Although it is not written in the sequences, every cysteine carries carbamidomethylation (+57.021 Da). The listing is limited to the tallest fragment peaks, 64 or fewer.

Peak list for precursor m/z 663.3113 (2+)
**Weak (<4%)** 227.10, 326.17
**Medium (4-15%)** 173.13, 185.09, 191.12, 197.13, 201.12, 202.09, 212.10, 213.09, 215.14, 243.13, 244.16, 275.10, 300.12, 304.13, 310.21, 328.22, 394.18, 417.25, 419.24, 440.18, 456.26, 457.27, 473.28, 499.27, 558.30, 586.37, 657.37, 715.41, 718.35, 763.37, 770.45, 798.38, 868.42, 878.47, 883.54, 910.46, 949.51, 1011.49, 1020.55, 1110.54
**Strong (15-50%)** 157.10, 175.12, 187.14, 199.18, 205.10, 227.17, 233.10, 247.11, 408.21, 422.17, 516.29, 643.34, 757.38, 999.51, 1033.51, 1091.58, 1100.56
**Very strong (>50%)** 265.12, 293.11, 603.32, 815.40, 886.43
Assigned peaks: 157.10 internal SP-28, 175.12 y1, 185.09 internal SP, 213.09 internal PD, 265.12 a2, 275.10 b2-18, 293.11 b2, 300.12 internal PDS, 408.21 y7^2, 419.24 y3, 422.17 b3-18, 440.18 b3, 499.27 y4-17, 516.29 y4, 603.32 y5, 718.35 y6, 798.38 y7-17, 815.40 y7, 1033.51 y9
Candidate: EYFAPDSPPFR
Match confidence: 99%
Mods: none
Elemental formula: C63H84N14O18
Precursor mass error: -0.6 ppm
Matched intensity: 49%
Protein: Riboflavin biosynthesis protein (ribF, Q5LNP9)
Species: Ruegeria pomeroyi
Residues whose order the peaks leave open: E1-Y2, P9-F10
Likely co-fragmented peptide: LLTIENPELER (2+), giving 227.17 b2, 328.22 b3, 643.34 y5, 757.38 y6, 886.43 y7, 999.51 y8, 1100.56 y9

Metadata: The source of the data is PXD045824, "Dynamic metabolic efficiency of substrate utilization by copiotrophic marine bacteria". Species listed for the study: Alteromonas macleodii and Ruegeria pomeroyi DSS-3. Sample details: strain: DSS-3; material: cells; medium: acetate. Proteolysis was carried out with trypsin. Instrument = Orbitrap Fusion.